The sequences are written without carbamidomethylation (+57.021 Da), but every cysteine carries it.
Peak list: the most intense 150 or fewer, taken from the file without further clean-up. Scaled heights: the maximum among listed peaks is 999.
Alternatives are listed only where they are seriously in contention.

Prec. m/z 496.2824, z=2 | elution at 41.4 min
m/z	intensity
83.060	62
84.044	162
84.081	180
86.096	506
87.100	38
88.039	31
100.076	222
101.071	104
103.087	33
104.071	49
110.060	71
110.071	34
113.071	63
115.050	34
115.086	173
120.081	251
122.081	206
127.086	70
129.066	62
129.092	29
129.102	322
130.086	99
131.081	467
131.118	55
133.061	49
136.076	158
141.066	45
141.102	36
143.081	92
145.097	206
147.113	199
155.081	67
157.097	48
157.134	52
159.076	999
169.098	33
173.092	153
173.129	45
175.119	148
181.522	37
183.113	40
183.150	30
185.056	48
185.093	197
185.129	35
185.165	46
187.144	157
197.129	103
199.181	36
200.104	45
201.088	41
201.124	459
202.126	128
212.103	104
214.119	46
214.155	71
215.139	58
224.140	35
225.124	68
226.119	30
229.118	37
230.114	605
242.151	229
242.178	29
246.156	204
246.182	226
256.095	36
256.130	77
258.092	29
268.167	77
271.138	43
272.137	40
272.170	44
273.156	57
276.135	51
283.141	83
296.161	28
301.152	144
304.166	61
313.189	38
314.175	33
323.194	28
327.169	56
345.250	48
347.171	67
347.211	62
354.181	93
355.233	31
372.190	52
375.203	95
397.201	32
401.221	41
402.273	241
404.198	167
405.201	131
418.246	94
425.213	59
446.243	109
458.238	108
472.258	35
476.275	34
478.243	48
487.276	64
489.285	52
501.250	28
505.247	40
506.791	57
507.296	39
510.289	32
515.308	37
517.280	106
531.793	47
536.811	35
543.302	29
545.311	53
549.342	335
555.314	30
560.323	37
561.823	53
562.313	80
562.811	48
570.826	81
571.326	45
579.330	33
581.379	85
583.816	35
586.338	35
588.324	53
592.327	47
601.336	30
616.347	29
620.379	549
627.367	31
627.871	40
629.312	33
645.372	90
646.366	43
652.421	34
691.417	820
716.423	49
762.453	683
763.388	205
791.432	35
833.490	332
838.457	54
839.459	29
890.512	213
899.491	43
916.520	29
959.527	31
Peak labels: 84.081 imm(K-NH3) | 101.071 int. GA-CO | 115.086 int. AA-CO | 120.081 imm(F) | 129.066 int. GA | 129.102 y1-H2O | 130.086 y1-NH3 | 131.081 a2 | 141.066 b2-H2O | 143.081 int. AA | 147.113 y1 | 157.097 int. GV | 159.076 b2 | 200.104 int. GAA | 212.103 b3-H2O | 214.119 int. AAA | 230.114 b3 | 246.182 y2 | 273.156 a4 | 276.135 int. AFG | 283.141 b4-H2O | 301.152 b4 | 304.166 int. FGV | 345.250 y3 | 347.171 int. AAFG | 354.181 b5-H2O | 372.190 b5 | 375.203 int. AFGV | 402.273 y4 | 425.213 b6-H2O | 487.276 precursor-H2O^2+ | 549.342 y5 | 620.379 y6 | 629.312 b8-H2O | 691.417 y7 | 762.453 y8 | 833.490 y9 | 890.512 y10
Possible peptides:
- TGAAAAFGVVK: confident, 99%
Modified residues: none; Formula: C45H74N12O13; Monoisotopic mass: 990.5498 Da; Precursor error: +0.4 ppm; Protein: Uncharacterized protein (KIW84_010008, A0A9D4YK10); Residues: 211-221; Protein's organism: Pisum sativum

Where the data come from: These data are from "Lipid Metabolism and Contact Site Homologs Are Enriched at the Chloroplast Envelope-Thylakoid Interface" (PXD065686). Source species: Lathyrus oleraceus. Sample details: material: chloroplast membrane fraction; extract: sucrose gradient membrane fraction, in-gel tryptic digest. The digest was prepared with trypsin. What were the spectra measured on? Orbitrap Eclipse.